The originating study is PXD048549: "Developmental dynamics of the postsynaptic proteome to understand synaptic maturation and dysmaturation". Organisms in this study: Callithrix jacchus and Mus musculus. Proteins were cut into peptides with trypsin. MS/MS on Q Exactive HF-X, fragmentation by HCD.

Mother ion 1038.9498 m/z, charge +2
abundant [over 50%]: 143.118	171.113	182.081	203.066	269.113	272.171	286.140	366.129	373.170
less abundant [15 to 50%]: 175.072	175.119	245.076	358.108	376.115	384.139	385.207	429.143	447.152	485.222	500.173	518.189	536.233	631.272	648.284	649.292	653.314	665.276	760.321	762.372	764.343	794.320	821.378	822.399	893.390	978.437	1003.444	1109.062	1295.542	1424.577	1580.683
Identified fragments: 143.118 -> internal GI-CO, 171.113 -> internal GI, 175.072 -> internal DS-CO, 182.081 -> y1+, 203.066 -> internal DS, 245.076 -> b2+, 269.113 -> y2+, 286.140 -> internal EVG, 358.108 -> b3-H2O+, 366.129 -> y3-H2O+, 373.170 -> internal EKD, 376.115 -> b3+, 384.139 -> y3+, 385.207 -> internal AALE, 429.143 -> b4-H2O+, 447.152 -> b4+, 500.173 -> b5-H2O+, 518.189 -> b5+, 536.233 -> y5-H2O+, 631.272 -> b6+, 648.284 -> b11++, 653.314 -> y6+, 760.321 -> b7+, 764.343 -> y7-H2O+, 893.390 -> y8-H2O+, 1003.444 -> b9+, 1295.542 -> b11+, 1424.577 -> b12+, 1580.683 -> b14+
Interpretation: EDMAALEKDYEEVGIDSY (very high, 99%)
Mods: none; Chemical formula: C89H133N19O36S; Error: -1.5 ppm; Bond coverage: 13 of 17; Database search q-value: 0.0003; Observed mass: 2075.885 Da